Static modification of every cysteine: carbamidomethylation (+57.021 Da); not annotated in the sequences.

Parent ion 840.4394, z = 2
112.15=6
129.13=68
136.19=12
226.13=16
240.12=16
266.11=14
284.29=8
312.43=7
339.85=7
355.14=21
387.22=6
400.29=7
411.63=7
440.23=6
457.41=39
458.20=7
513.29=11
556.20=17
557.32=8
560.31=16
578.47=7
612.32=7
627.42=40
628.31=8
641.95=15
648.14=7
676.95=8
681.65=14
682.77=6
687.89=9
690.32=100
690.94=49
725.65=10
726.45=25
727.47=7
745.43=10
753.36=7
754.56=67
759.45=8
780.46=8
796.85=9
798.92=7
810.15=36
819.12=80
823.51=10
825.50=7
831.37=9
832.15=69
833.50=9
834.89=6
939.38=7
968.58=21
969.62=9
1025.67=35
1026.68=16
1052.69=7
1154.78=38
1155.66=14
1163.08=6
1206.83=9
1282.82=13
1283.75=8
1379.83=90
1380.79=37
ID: (carb)-EKPQEGEIVAVGPGAR
Match confidence: 70%
Alternatives: EK(carb)PQEGEIVAVGPGAR (10%)
Localization is not certain.
Measured neutral mass: 1678.864 Da
Fragment matches (first sequence): 690.32 (y14²⁺), 1379.83 (y14), 754.56 (y15²⁺), 627.42 (y7), 457.41 (y5), 1154.78 (y12), 1380.79 (y14 M+1), 1025.67 (y11), 726.45 (y8), 968.58 (y10), 556.20 (y6), 1026.68 (y11 M+1), 641.95 (y13²⁺), 1155.66 (y12 M+1), 681.65 (y14-H2O²⁺), 1282.82 (y13), 513.29 (y11²⁺), 823.51 (b7-H2O), 831.37 (prec-H2O²⁺), 969.62 (y10 M+1), 1283.75 (y13 M+1), 284.29 (b2-NH3), 628.31 (y7 M+1), 557.32 (y6 M+1), 727.47 (y8 M+1), 400.29 (y4), 440.23 (y5-NH3)

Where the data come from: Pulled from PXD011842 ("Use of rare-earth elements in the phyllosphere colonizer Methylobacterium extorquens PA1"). In terms of species, the sample is from Methylorubrum extorquens PA1. Experimental condition: strain: PA1; material: bacterial cells. The protease used was trypsin. The mass spectrometer used was Orbitrap Fusion, with HCD as the fragmentation method. Fragment m/z values are accurate only to about 0.5.